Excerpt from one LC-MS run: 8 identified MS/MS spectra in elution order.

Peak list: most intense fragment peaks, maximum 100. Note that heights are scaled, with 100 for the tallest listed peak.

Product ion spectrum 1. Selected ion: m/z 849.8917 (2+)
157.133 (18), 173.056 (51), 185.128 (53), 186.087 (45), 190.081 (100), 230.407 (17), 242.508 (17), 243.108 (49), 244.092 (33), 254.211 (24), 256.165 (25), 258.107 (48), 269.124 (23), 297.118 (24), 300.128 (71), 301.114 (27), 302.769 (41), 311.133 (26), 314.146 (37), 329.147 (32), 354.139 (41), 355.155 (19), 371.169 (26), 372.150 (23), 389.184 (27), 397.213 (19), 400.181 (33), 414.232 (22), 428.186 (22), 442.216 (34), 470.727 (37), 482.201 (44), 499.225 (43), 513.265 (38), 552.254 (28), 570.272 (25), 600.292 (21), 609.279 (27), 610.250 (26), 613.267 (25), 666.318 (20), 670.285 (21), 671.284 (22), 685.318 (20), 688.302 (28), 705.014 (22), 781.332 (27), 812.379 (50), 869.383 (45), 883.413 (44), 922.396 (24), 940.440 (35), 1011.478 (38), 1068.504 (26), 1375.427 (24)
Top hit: LAADAAGGGQAGAGGGQAGANG
Confidence: strong, 90%
Protein: Smr domain-containing protein (CHLRE_06g287176v5, A0A2K3DQ67)
Labelled peaks: y2 190.081; y5 389.184; y9 688.302; b2 185.128; b3 256.165; b6 513.265; b10 812.379; b11 883.413; b12 940.440; b13 1011.478; b14 1068.504; y2-NH3 173.056; y3-H2O 243.108; y3-NH3 244.092; y4-H2O 300.128; y4-NH3 301.114; y5-NH3 372.150; y9-NH3 671.284; b9-H2O 666.318; a2 157.133; AGG internal 186.087; AAD internal 258.107; GGQA internal 314.146

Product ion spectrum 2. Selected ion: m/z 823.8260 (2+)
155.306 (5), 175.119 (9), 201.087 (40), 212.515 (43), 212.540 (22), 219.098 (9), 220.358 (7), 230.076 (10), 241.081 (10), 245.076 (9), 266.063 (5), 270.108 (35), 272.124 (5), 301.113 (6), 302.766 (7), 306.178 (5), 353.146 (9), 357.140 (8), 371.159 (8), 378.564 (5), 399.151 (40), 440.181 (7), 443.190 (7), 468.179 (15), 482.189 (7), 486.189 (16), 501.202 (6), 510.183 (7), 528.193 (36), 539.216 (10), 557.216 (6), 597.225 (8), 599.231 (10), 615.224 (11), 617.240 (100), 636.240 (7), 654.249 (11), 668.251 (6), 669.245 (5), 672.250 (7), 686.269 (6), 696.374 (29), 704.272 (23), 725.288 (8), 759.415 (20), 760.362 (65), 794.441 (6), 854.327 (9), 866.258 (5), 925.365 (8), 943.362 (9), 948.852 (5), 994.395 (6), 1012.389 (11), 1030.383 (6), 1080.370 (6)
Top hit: DGGAGGAGEAEASPGDEEA
Confidence: strong, 90%
Labelled peaks: y2 219.098; y6 617.240; y7 704.272; b3 230.076; b4 301.113; b7 486.189; b9 672.250; b12 943.362; y2-H2O 201.087; y6-H2O 599.231; y7-H2O 686.269; b7-H2O 468.179; b9-H2O 654.249; b10-H2O 725.288; b11-H2O 854.327; b12-H2O 925.365; b13-H2O 1012.389; PGD internal 270.108; AEA internal 272.124; SPGD internal 357.140; PGDE internal 399.151; PGDEE internal 528.193

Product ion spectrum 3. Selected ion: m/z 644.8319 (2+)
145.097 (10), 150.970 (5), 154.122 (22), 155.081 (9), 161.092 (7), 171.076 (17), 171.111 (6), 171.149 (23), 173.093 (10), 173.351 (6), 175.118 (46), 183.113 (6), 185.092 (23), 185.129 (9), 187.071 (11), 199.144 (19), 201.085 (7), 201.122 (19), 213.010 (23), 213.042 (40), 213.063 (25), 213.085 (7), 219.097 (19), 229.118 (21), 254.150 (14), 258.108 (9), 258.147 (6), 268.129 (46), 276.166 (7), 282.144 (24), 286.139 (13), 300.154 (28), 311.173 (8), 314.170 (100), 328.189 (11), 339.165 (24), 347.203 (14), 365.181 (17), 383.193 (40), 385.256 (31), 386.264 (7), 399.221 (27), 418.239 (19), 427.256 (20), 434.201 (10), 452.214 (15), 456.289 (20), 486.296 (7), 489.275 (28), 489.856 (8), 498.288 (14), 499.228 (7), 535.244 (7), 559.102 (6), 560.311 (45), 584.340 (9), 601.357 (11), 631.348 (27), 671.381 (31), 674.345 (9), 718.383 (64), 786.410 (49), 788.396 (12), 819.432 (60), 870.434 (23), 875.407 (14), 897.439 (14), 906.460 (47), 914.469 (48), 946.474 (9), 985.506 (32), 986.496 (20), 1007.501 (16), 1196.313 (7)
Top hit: (-17.03)-QAVTSTSAAAAATR
Confidence: very strong, 99%
Protein: UBA domain-containing protein (CHLRE_03g169650v5, A0A2K3DWZ1)
Labelled peaks: y1 175.118; y2 276.166; y3 347.203; y4 418.239; y5 489.275; y6 560.311; y7 631.348; y8 718.383; y9 819.432; y10 906.460; y11 1007.501; b3 282.144; b4 383.193; b4-H2O 365.181; b5-H2O 452.214; a2 155.081; a3 254.150

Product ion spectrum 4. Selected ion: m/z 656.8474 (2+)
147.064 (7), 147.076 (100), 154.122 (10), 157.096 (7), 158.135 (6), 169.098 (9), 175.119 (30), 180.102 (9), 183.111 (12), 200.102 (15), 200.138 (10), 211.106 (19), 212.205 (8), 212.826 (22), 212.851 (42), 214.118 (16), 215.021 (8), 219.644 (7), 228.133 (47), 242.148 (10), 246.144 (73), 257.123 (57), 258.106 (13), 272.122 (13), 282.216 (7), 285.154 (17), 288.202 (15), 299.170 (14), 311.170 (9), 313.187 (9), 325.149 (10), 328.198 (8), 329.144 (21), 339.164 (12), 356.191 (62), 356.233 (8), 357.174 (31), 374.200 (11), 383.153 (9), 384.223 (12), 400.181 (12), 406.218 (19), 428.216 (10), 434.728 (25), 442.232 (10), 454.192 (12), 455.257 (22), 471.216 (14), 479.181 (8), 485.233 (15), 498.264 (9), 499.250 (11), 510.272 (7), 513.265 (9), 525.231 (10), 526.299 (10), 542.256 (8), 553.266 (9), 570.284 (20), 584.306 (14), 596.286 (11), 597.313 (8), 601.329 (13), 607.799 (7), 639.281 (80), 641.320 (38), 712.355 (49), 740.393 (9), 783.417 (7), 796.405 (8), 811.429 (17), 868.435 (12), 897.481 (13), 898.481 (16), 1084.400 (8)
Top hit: VQEAAAAAVGAQVQ
Confidence: very strong, 99%
Protein: Essential protein Yae1 N-terminal domain-containing protein (CHLRE_09g388245v5, A0A2K3DDW9)
Labelled peaks: y1 147.076; y2 246.144; y3 374.200; y6 601.329; b2 228.133; b3 357.174; b4 428.216; b5 499.250; b6 570.284; b7 641.320; b8 712.355; b9 811.429; y3-H2O 356.191; y5-NH3 485.233; y6-NH3 584.306; b2-NH3 211.106; b3-H2O 339.164; b6-NH3 553.266; a2 200.138; AAA internal 214.118; AAV internal 242.148; GAQ internal 257.123; EAA internal 272.122; AAAA internal 285.154; AQV internal 299.170; AAAV internal 313.187; QEA internal 329.144; QEAA internal 400.181

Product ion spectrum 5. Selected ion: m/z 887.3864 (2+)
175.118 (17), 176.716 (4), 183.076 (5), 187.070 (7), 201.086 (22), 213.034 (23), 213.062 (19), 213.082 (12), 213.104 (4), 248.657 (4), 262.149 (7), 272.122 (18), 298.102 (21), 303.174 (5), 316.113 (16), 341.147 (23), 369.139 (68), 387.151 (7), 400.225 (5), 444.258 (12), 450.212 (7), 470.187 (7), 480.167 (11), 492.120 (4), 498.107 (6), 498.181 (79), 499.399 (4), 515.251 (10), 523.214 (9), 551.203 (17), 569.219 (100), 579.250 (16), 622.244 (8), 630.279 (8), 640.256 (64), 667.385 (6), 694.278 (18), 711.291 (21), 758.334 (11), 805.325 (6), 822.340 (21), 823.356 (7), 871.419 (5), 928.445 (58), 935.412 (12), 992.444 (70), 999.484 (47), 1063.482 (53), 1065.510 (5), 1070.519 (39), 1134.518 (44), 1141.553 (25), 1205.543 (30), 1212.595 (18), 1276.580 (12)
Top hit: (-17.03)-QADAEAAAAGLQDEM(+15.99)QR
Confidence: very strong, 99%
Protein: GRIP domain-containing protein (CHLRE_02g076100v5, A0A2K3E064)
Labelled peaks: y1 175.118; y2 303.174; y3 450.212; y4 579.250; y5 694.278; y6 822.340; y7 935.412; y8 992.444; y9 1063.482; y10 1134.518; y11 1205.543; y12 1276.580; b2 183.076; b3 298.102; b4 369.139; b5 498.181; b6 569.219; b7 640.256; b8 711.291; y4-CH4SO 515.251; y6-CH4SO 758.334; y7-CH4SO 871.419; y8-CH4SO 928.445; y9-CH4SO 999.484; y10-CH4SO 1070.519; y11-CH4SO 1141.553; y12-CH4SO 1212.595; y12-NH3²⁺ 630.279; y16-NH3²⁺ 823.356; b5-H2O 480.167; b6-H2O 551.203; b7-H2O 622.244; a4 341.147; a5 470.187; AD internal 187.070; AE internal 201.086; AEA internal 272.122; DAE internal 316.113; ADAE internal 387.151

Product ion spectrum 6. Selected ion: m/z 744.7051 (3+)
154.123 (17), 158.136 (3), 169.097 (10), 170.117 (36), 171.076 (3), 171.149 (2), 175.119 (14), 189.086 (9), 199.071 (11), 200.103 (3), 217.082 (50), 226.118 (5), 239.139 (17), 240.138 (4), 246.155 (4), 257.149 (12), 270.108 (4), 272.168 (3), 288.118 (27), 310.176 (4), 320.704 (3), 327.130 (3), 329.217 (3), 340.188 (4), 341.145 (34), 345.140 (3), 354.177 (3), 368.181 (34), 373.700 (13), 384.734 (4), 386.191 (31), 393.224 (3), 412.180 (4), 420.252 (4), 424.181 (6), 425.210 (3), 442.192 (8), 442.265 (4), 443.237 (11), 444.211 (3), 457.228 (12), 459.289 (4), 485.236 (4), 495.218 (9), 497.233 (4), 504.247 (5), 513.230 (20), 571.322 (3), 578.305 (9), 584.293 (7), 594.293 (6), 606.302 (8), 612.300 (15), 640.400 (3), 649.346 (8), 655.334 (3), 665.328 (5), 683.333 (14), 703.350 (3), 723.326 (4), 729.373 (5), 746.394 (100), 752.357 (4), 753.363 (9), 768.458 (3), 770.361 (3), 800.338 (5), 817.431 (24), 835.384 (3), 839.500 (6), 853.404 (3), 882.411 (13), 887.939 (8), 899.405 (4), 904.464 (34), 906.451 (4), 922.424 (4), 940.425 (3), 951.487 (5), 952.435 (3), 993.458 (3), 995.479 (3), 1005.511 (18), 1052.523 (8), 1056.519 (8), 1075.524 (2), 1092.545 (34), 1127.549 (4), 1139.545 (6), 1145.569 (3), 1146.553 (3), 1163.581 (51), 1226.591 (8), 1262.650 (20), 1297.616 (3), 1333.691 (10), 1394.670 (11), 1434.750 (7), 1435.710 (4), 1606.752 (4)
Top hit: AVSEAPAGDTAVASTSAPAGQAFR
Confidence: very strong, 98%
Protein: Uncharacterized protein (CHLRE_02g111800v5, A0A2K3E312)
Labelled peaks: y1 175.119; y3 393.224; y5 578.305; y6 649.346; y7 746.394; y7²⁺ 373.700; y8 817.431; y9 904.464; y10 1005.511; y11 1092.545; y12 1163.581; y13 1262.650; y14 1333.691; y19²⁺ 887.939; b8 683.333; b10 899.405; y7-NH3 729.373; y11-NH3 1075.524; y12-H2O 1145.569; y12-NH3 1146.553; b8-H2O 665.328; b11-H2O 952.435; PAG internal 226.118; SEA-H2O internal 270.108; SEA internal 288.118; PAGD internal 341.145; AGDT internal 345.140; PAGQ internal 354.177; PAGDT internal 442.192; PAGDTA internal 513.230

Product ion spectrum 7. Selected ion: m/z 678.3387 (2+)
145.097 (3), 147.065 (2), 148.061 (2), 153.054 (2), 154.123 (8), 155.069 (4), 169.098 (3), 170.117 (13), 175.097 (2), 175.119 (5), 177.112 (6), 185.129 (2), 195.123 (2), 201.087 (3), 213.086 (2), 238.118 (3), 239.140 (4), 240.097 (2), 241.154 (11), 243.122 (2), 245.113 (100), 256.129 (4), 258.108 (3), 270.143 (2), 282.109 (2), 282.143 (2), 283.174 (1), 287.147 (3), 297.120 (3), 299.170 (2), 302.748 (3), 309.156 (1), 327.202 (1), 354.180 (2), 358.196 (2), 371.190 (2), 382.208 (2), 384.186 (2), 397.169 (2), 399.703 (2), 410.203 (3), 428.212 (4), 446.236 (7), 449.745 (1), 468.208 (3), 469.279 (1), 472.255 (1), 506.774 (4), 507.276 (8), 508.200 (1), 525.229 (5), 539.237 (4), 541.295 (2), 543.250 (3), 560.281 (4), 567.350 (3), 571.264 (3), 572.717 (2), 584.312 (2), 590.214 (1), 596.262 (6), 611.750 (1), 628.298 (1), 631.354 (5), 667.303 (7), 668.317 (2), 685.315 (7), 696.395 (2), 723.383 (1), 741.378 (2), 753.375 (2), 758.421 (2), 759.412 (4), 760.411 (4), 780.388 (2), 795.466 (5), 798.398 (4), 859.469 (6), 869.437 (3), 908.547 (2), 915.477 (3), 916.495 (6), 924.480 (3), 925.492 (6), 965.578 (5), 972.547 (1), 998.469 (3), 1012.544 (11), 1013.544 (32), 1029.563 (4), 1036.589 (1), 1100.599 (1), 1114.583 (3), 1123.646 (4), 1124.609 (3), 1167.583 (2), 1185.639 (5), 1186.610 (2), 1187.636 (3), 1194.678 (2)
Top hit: EQGLDAALAEIPE
Confidence: very strong, 99%
Protein: DOMON domain-containing protein (CHLRE_06g278103v5, A0A2K3DNU6)
Labelled peaks: y1 148.061; y2 245.113; y3 358.196; b2 258.108; b4 428.212; b7 685.315; b8 798.398; b9 869.437; b10 998.469; b2-H2O 240.097; b3-H2O 297.120; b4-H2O 410.203; b5-H2O 525.229; b6-H2O 596.262; b7-H2O 667.303; b8-H2O 780.388; QGL internal 299.170; AALA internal 327.202; LDAA internal 371.190

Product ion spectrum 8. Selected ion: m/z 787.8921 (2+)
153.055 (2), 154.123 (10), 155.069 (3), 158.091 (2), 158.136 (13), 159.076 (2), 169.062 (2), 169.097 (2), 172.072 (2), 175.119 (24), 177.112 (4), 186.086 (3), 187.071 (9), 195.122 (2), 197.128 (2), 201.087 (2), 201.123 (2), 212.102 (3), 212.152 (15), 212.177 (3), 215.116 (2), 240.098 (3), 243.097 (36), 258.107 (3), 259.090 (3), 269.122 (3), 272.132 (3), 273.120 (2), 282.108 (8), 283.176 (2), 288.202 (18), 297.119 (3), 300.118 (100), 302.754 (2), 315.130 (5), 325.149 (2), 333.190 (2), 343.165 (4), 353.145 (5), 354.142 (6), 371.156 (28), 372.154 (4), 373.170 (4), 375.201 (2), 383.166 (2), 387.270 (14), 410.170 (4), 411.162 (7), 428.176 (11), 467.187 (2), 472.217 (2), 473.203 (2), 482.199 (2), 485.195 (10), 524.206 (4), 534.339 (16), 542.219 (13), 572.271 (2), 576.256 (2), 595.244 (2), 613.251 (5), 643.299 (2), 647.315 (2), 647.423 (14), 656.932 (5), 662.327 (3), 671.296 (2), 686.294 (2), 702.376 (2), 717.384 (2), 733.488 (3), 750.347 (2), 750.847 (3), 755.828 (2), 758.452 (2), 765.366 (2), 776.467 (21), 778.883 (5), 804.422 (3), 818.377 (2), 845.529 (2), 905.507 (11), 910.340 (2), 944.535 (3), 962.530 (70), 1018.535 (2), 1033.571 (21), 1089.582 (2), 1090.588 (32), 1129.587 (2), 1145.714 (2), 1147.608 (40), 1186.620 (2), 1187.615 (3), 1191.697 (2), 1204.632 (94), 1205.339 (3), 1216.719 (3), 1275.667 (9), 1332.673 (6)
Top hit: (+42.01)-AEGAGGGAGEELFVLR
Confidence: very strong, 99%
Protein: TAFII55 protein conserved region domain-containing protein (CHLRE_01g011200v5, A0A2K3E5E8)
Labelled peaks: y1 175.119; y2 288.202; y3 387.270; y4 534.339; y5 647.423; y6 776.467; y7 905.507; y8 962.530; y9 1033.571; y10 1090.588; y11 1147.608; y12 1204.632; y13 1275.667; b2 243.097; b3 300.118; b4 371.156; b5 428.176; b6 485.195; b7 542.219; b8 613.251; y1-NH3 158.091; y6-H2O 758.452; y11-H2O 1129.587; y12-H2O 1186.620; b3-H2O 282.108; b4-H2O 353.145; b5-H2O 410.170; b6-H2O 467.187; b7-H2O 524.206; b8-H2O 595.244; p-H2O²⁺ 778.883; EG-CO internal 159.076; EG-H2O internal 169.062; GGG internal 172.072; GAG internal 186.086; EG internal 187.071; EGA-H2O internal 240.098; EGA internal 258.107; EE internal 259.090; EGAG internal 315.130; y12-H2O isotope 1187.615

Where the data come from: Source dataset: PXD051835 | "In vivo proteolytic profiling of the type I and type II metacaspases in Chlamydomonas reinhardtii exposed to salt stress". Biological source: Chlamydomonas reinhardtii. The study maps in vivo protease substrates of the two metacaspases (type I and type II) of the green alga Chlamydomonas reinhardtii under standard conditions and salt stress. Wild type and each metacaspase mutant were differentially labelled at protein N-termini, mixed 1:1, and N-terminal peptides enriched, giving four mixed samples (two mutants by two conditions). Cell lysis, protein N-termini and lysines butyrylated with light (wild type) or heavy 13C4 (mutant) NHS-butyrate, 1:1 mixing, ArgC-like trypsin digestion, SCX N-terminal peptide enrichment, methionine oxidation; nanoLC C18, Q Exactive HF DDA top-8. The sample: material: cells; extract: N-terminal peptides enriched by strong cation exchange; mix: wild type (light label) and metacaspase mutant (heavy label). Protein digestion was performed with trypsin. The instrument in this experiment was Q Exactive HF; ions were fragmented by HCD.